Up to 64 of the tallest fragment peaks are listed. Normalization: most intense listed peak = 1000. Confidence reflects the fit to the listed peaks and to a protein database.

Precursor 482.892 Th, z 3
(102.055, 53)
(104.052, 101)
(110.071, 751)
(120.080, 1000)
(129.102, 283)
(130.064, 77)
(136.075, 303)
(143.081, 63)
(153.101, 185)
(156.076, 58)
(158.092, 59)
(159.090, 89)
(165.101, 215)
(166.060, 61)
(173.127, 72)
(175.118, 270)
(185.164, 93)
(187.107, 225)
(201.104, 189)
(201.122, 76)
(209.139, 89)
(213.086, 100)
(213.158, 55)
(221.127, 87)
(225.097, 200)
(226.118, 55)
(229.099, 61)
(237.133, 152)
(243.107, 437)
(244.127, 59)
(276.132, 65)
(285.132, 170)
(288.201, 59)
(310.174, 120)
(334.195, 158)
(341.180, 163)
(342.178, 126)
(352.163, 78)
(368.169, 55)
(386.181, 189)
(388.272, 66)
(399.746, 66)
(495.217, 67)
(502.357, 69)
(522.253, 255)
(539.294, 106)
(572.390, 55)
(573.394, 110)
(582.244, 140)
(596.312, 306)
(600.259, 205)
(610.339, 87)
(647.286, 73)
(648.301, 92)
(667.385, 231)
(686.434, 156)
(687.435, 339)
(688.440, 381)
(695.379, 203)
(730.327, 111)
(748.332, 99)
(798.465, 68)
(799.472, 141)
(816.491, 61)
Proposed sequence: TFHFNTVEEVHS
P(correct): 0.99
Lower-ranked matches: n/a
Chemical formula: C65H91N17O21 | Calculated monoisotopic mass: 1445.6575 Da | Bond coverage: 6 of 11 | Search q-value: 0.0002 | Measured neutral mass: 1445.654 Da | Cleavage: one end was not made by the enzyme | Residues the ladder does not order: T1-H3, F4-N5, H11-S12
Matched peaks: 120.08 -> imm(F), 110.07 -> imm(H), 243.11 -> y(2), 522.25 -> y(9)-H2O^2, 600.26 -> y(5), 225.10 -> y(2)-H2O, 386.18 -> b(3), 582.24 -> y(5)-H2O, 342.18 -> y(3), 730.33 -> b(6)-H2O, 748.33 -> b(6), 221.13 -> a(2), 647.29 -> b(5), 495.22 -> internal-EEVH, 368.17 -> b(3)-H2O, 102.06 -> imm(E)

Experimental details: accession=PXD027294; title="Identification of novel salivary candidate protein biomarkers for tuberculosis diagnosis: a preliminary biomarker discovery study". Species: Homo sapiens. Sample details: material: saliva. Proteins were digested with trypsin. Run on Q Exactive, fragmented with HCD.